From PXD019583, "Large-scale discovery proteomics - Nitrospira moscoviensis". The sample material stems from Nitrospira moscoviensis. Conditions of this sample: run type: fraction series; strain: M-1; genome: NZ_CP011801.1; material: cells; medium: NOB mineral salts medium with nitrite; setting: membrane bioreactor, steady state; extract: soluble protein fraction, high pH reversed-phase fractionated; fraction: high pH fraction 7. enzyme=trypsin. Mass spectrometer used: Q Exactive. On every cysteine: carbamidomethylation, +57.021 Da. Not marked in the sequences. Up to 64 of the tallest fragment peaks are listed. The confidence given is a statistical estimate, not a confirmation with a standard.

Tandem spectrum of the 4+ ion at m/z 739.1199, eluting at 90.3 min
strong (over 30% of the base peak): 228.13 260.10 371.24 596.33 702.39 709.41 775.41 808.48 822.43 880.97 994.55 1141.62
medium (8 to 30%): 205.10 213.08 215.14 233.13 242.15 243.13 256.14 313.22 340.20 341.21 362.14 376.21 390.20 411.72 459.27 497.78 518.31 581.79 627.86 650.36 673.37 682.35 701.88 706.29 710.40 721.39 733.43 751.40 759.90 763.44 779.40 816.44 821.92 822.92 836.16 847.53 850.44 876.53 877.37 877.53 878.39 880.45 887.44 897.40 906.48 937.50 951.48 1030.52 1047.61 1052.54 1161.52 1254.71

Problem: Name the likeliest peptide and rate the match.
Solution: APDLREPATQTMSDGELFWVIHNGIR (firm)

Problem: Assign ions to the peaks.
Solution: b7(2+) at 390.20; y4 at 459.27; y8(2+) at 497.78; b11-H2O(2+) at 581.79; y5 at 596.33; y10(2+) at 627.86; b6 at 682.35; y6 at 709.41; b7 at 779.40; y7 at 808.48; y14(2+) at 821.92; b8 at 850.44; y15(2+) at 887.44; b9 at 951.48; y8 at 994.55; y9 at 1141.62; y10 at 1254.71
Probable co-eluting peptide: VGALLELDGPTTEALSKFPVR/3 at m/z 738.41, with b3 at 228.13; y3 at 371.24; y4 at 518.31; y6 at 733.43